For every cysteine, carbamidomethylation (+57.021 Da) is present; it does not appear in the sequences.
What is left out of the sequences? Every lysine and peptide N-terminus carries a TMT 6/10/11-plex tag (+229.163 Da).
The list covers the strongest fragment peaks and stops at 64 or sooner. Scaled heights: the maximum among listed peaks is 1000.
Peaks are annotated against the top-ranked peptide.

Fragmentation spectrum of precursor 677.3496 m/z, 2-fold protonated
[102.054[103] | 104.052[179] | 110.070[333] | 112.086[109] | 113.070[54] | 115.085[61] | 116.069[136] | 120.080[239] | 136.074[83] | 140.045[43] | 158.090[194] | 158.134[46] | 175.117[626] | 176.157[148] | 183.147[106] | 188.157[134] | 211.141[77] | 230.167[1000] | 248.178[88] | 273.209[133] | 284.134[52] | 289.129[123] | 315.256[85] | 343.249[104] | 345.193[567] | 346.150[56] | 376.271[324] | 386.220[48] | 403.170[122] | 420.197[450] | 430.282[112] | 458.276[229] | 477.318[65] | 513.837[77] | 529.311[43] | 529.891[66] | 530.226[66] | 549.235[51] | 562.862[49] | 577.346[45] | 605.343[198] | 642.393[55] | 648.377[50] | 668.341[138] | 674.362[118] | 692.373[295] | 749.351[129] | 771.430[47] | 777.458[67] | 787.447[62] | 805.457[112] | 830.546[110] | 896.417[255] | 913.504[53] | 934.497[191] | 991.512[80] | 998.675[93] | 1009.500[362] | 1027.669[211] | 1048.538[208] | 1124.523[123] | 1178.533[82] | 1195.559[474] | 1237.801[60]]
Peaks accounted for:
* 175.117 = y1 +R
* 420.197 = y4 +GGM
* 549.235 = y5 +E
* 749.351 = y7 +SL
* 896.417 = y8 +F
* 1009.500 = y9 +L
* 345.193 = b1 +D
* 458.276 = b2 +L
* 605.343 = b3 +F
* 692.373 = b4 +S
* 805.457 = b5 +L
* 934.497 = b6 +E
* 991.512 = b7 +G
* 1048.538 = b8 +G
* 158.090 = y1-NH3
* 289.129 = y2-NH3
* 346.150 = y3-NH3
* 403.170 = y4-NH3
* 674.362 = b4-H2O
* 787.447 = b5-H2O
* 430.282 = a2
* 577.346 = a3
* 777.458 = a5
* 668.341 = p-H2O++
* 102.054 = imm. E
* 104.052 = imm. M
* 112.086 = imm. R-NH3
* 120.080 = imm. F
* 230.167 = cleaved tag
Candidate: DLFSLEGGMR (firm, 99%)
Formula: C56[13C]4H97N14[15N]O18S
Calculated mass: 1352.6961 Da
Bond coverage: 9 of 9
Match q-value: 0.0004
Neutral mass: 1352.685 Da
Order taken from the database: none

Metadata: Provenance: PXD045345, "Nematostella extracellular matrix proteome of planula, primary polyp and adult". The sample was sourced from Nematostella vectensis. Peptides were produced with trypsin as the protease. Instrument: Q Exactive.